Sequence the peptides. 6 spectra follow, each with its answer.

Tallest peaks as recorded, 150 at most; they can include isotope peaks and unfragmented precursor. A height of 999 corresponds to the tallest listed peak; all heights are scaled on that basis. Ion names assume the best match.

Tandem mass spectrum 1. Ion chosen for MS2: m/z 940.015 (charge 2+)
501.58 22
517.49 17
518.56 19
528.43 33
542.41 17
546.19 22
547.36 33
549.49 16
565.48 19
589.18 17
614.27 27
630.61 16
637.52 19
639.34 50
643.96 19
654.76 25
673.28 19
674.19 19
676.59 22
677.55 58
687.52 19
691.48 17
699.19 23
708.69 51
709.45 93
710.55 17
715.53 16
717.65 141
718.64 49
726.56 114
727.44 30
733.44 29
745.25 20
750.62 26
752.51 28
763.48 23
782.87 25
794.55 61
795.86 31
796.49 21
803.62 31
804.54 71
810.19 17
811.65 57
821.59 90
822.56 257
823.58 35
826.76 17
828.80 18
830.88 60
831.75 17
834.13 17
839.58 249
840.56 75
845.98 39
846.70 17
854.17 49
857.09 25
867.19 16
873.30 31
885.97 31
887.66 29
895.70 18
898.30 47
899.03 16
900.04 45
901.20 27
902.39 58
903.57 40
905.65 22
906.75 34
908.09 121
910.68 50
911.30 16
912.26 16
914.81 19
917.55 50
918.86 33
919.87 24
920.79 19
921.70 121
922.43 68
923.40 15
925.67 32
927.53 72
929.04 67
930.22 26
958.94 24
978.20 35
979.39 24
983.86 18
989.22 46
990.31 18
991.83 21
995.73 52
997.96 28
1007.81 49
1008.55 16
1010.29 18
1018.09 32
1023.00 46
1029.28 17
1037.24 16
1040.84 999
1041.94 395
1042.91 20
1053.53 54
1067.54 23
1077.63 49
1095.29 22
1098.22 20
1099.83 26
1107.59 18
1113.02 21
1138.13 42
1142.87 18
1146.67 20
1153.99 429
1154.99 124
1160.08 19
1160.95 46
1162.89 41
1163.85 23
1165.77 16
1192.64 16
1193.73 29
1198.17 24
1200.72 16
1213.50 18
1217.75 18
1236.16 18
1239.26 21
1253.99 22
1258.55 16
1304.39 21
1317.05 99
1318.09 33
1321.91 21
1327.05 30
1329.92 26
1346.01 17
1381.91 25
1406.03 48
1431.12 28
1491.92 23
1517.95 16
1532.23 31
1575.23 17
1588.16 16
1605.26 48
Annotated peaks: 501.58 y4, 717.65 y6 +SE, 1040.84 y9 +PLL, 1153.99 y10 +I, 1317.05 y11 +Y, 1431.12 y12 +N, 726.56 b6, 839.58 b7 +I, 1162.89 b10 +PLL, 1491.92 b13 +SEI, 709.45 b6-NH3, 821.59 b7-H2O, 822.56 b7-NH3, 811.65 a7, 710.55 b6-NH3 iso1, 718.64 y6 iso1, 727.44 b6 iso1, 823.58 b7-NH3 iso1, 840.56 b7 iso1, 1041.94 y9 iso1, 1154.99 y10 iso1, 1163.85 b10 iso1, 1318.09 y11 iso1
Rank 1: AEFTNYIPLLSEILQK
Assignment confidence: 0.99
Chemical formula: C88H139N19O26 | Intensity explained: 47% | Residues the ladder does not order: A1-T4, P8-L10, S11-E12, L14-K16

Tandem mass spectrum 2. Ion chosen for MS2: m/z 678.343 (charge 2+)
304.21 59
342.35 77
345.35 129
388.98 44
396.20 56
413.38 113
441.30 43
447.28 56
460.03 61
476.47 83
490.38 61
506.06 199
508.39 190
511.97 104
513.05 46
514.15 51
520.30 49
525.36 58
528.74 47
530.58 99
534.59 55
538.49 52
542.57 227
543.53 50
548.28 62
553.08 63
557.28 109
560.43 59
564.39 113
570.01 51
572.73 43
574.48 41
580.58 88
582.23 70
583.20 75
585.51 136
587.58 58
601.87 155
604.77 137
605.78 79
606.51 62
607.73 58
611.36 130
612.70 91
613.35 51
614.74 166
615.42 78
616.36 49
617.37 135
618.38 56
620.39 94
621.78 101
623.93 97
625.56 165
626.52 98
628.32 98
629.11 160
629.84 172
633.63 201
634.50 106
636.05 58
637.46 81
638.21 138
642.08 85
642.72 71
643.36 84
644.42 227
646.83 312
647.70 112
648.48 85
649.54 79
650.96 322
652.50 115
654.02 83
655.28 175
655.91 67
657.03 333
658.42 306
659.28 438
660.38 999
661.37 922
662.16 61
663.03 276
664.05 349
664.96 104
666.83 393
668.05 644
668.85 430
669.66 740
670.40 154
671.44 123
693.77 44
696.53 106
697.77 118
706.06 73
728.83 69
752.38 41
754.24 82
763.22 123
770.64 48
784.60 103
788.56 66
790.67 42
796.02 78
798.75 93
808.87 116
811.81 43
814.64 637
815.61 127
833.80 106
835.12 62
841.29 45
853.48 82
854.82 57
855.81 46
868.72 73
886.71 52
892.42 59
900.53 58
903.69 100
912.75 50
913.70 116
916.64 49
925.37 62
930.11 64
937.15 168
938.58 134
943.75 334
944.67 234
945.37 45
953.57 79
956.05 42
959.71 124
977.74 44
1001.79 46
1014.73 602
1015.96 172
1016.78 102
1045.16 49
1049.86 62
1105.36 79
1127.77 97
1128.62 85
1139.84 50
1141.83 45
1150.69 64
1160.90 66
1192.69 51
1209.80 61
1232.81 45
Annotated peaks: 476.47 y4, 814.64 y7 +PQL, 943.75 y8 +E, 1014.73 y9 +A, 1127.77 y10 +L, 342.35 b3 +NNL, 413.38 b4 +A, 542.57 b5 +E, 1209.80 b11, 525.36 b5-NH3, 1192.69 b11-NH3, 669.66 precursor-H2O^2, 543.53 b5 iso1, 815.61 y7 iso1, 944.67 y8 iso1, 1128.62 y10 iso1
Rank 1: NNLAEPQLEEAK
Assignment confidence: 0.90
Chemical formula: C57H94N16O22 | Intensity explained: 18% | Residues the ladder does not order: P6-L8, E9-A11

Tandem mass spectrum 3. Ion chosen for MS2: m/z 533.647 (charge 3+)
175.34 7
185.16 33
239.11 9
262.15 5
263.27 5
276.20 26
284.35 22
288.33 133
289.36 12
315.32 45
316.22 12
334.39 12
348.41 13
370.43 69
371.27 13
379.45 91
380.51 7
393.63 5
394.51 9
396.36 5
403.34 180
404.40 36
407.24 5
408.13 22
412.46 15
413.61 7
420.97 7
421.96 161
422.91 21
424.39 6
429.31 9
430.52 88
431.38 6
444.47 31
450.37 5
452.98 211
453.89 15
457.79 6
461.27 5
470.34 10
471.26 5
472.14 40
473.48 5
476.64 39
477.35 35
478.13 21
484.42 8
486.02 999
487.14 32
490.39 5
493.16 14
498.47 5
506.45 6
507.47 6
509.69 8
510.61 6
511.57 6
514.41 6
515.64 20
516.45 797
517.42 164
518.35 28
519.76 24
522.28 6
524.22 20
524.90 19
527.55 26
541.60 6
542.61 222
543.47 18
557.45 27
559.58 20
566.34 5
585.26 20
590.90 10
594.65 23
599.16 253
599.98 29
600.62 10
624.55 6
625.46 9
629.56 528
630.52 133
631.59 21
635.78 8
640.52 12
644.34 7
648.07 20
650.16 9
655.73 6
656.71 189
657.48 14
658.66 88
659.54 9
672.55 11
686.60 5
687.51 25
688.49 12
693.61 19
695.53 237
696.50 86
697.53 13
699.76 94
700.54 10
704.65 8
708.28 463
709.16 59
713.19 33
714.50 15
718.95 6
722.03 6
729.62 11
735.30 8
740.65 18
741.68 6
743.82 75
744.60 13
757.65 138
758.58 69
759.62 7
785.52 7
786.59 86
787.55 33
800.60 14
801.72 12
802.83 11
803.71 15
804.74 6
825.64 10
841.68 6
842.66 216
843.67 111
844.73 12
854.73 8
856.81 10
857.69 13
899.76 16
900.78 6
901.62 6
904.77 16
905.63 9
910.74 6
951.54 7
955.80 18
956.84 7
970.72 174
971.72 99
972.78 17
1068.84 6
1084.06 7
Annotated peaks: 288.33 y2 +IR, 403.34 y3 +D, 516.45 y4 +L, 629.56 y5 +I, 315.32 y5^2, 757.65 y6 +Q, 379.45 y6^2, 452.98 y7^2 +F, 594.65 y10^2 +DPA, 658.66 y11^2 +K, 708.28 y12^2 +V, 743.82 y13^2 +A, 185.16 b2 +LA, 284.35 b3 +V, 527.55 b5 +KD, 695.53 b7 +PA, 842.66 b8 +F, 421.96 b8^2, 970.72 b9 +Q, 486.02 b9^2, 542.61 b10^2 +I, 599.16 b11^2 +L, 656.71 b12^2 +D, 713.19 b13^2 +I, 404.40 y3 iso1, 517.42 y4 iso1, 630.52 y5 iso1, 696.50 b7 iso1, 758.58 y6 iso1, 843.67 b8 iso1, 971.72 b9 iso1
Rank 1: LAVKDPAFQILDIR
Assignment confidence: 0.99
Chemical formula: C74H123N19O20 | Intensity explained: 77% | Residues the ladder does not order: P6-A7

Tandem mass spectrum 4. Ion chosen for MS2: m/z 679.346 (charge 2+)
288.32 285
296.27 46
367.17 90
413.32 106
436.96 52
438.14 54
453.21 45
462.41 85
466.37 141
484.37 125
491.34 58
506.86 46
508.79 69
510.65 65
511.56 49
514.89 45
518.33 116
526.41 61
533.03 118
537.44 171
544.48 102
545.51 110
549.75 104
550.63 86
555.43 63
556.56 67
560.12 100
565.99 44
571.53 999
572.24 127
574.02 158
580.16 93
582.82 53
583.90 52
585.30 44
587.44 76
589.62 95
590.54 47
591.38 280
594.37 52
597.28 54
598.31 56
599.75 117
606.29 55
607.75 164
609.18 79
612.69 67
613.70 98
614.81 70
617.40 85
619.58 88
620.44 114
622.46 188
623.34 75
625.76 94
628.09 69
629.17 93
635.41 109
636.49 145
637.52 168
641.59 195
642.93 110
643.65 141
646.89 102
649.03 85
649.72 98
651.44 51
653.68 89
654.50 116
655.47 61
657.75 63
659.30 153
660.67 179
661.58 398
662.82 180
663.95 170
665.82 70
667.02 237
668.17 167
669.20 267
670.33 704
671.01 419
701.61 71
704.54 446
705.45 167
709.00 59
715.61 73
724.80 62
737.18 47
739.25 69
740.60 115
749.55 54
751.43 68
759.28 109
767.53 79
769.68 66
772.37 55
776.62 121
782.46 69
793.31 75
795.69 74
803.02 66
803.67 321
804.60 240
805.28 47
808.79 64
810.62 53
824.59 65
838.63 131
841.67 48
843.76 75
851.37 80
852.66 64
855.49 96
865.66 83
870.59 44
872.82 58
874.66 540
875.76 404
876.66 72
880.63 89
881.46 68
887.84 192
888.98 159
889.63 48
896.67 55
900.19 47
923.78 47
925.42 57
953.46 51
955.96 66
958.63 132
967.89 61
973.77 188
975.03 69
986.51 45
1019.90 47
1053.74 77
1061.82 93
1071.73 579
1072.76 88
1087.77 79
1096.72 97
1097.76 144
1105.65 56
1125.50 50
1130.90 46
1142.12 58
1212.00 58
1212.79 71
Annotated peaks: 462.41 y4, 591.38 y5 +E, 704.54 y6 +L, 803.67 y7 +V, 874.66 y8 +A, 973.77 y9 +V, 571.53 y11^2 +PA, 484.37 b5, 555.43 b6 +A, 654.50 b7 +V, 767.53 b8 +L, 896.67 b9 +E, 296.27 b3-H2O, 466.37 b5-H2O, 537.44 b6-H2O, 636.49 b7-H2O, 749.55 b8-H2O, 670.33 precursor-H2O^2, 655.47 b7 iso1, 705.45 y6 iso1
Rank 1: ESPAVAVLEEGEK
Assignment confidence: 0.99
Chemical formula: C58H96N14O23 | Intensity explained: 27% | Taxon: Selaginella moellendorffii | Residues the ladder does not order: E1-S2, P3-A4, E10-K13

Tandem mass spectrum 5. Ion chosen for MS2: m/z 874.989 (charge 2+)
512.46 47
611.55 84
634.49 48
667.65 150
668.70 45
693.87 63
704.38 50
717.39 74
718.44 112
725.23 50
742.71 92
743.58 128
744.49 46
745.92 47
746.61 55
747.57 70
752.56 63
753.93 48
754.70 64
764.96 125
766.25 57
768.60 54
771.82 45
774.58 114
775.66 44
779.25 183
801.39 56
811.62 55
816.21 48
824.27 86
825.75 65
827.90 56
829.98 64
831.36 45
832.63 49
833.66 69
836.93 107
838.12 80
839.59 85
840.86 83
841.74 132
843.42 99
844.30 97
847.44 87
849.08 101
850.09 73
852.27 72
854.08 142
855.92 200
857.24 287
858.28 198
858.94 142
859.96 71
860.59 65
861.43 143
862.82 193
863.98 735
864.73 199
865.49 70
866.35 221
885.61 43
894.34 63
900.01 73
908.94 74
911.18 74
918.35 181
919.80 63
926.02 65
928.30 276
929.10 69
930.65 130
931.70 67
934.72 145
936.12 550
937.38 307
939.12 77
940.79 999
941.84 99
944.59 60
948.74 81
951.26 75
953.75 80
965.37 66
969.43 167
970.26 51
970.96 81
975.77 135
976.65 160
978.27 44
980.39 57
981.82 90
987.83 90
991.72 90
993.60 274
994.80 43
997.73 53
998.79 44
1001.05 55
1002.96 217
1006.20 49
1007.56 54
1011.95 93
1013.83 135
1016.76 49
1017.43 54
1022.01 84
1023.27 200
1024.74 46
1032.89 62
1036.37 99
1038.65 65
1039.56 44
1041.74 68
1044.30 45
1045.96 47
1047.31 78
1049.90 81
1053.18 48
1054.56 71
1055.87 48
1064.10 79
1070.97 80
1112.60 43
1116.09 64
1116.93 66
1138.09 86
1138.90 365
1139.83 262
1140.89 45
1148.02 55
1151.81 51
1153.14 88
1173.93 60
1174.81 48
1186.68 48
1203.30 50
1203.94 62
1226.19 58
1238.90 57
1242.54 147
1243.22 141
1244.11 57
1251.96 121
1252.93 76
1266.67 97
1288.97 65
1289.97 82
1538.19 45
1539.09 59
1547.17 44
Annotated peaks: 634.49 y6, 747.57 y7 +I, 862.82 y8 +D, 975.77 y9 +L, 1138.90 y10 +Y, 1251.96 y11 +L, 611.55 b6, 774.58 b7 +Y, 1002.96 b9 +LD, 866.35 precursor-H2O^2, 775.66 b7 iso1, 1139.83 y10 iso1, 1252.93 y11 iso1
Rank 1: LVGDLLYLDISTLEGK
Assignment confidence: 0.90
Chemical formula: C80H133N17O26 | Intensity explained: 12% | Residues the ladder does not order: L1-L5, S11-K16

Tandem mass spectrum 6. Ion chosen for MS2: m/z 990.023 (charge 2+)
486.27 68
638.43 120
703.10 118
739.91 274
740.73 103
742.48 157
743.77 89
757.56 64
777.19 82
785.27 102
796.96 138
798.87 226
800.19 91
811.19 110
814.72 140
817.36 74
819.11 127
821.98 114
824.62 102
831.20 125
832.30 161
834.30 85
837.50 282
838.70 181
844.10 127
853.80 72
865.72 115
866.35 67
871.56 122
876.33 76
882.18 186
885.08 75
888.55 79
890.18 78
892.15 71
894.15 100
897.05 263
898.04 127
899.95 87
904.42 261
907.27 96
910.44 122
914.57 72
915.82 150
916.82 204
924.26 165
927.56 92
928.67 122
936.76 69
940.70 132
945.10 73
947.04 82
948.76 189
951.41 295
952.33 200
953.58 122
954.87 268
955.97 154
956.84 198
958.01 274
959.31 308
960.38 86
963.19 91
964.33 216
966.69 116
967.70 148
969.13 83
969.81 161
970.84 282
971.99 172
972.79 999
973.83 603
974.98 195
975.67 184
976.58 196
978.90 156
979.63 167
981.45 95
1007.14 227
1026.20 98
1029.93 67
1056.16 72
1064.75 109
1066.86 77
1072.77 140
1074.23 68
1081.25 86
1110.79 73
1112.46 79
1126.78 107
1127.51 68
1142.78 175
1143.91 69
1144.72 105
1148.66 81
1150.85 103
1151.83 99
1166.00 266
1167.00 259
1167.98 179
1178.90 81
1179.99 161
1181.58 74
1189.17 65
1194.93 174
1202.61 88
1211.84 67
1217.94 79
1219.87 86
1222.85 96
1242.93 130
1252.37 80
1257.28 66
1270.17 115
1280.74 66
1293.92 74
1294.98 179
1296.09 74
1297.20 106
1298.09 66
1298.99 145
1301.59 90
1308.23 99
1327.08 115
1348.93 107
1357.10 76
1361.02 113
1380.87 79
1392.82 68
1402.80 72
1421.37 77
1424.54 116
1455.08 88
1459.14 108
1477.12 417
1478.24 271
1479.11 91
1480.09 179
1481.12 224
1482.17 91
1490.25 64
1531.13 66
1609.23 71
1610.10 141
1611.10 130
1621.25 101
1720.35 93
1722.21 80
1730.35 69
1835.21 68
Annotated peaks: 837.50 y7, 1064.75 y9 +NI, 838.70 y7 iso1
Rank 1: ATVVEGQETNIVTDYVLK
Assignment confidence: 0.90
Chemical formula: C87H143N21O31 | Intensity explained: 3% | Taxon: Selaginella moellendorffii | Residues the ladder does not order: A1-T9, N10-I11, V12-K18

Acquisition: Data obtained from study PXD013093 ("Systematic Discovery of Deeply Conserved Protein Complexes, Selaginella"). Organism: Selaginella moellendorffii. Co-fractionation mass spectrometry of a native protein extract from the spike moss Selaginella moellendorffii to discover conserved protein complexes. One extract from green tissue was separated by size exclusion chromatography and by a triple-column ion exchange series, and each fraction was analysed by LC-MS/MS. Digestion was done with trypsin. Mass spectrometer used: Orbitrap Fusion Lumos. Expect fragment mass errors of up to 0.5 m/z.